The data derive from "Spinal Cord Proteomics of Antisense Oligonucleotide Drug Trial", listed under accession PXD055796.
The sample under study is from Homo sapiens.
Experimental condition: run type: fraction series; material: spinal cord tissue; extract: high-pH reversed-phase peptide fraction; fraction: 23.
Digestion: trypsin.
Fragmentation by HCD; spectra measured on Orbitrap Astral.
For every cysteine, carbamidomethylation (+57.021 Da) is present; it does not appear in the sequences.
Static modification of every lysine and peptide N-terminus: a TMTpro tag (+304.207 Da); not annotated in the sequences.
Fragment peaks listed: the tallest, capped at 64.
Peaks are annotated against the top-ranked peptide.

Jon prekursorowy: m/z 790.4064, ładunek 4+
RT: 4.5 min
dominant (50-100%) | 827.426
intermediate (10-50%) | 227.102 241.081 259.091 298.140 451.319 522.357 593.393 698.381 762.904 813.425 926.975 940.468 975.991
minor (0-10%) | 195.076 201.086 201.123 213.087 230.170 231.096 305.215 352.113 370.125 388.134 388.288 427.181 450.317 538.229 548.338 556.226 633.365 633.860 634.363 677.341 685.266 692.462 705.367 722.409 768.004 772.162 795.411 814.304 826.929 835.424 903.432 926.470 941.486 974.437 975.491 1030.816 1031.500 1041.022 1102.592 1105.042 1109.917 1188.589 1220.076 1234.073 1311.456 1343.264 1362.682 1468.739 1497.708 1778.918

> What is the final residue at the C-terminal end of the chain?
Lysine, written K.

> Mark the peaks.
451.319: y1
522.357: y2
593.393: y3
692.462: y4
705.367: b4
633.860: b6^2
698.381: b7^2
762.904: b8^2
827.426: b9^2
940.468: b11^2
975.991: b12^2
1105.042: b14^2
1234.073: b16^2
1031.500: b13-18^2
548.338: a3
201.086: int(AE)
227.102: int(EP)
231.096: int(EE-28)
241.081: int(EE-18)
259.091: int(EE)
298.140: int(PEA)
370.125: int(EEE-18)
388.134: int(EEE)
427.181: int(EPEA)
556.226: int(PEAEE)
685.266: int(PEAEEE)
305.215: whole tag

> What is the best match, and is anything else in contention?
- EAAEEKEEEPEAEEEEVAAK - 99%

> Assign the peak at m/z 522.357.
The ion observed at m/z 522.357 is y2. It represents the last 2 residues (AK), charge 1+.

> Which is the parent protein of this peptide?
Neurofilament medium polypeptide (NEFM, P07197), residues 490 to 509.

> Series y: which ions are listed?
y1, y2, y3 and y4.

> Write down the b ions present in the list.
b4, b6, b7, b8, b9, b11, b12, b14 and b16.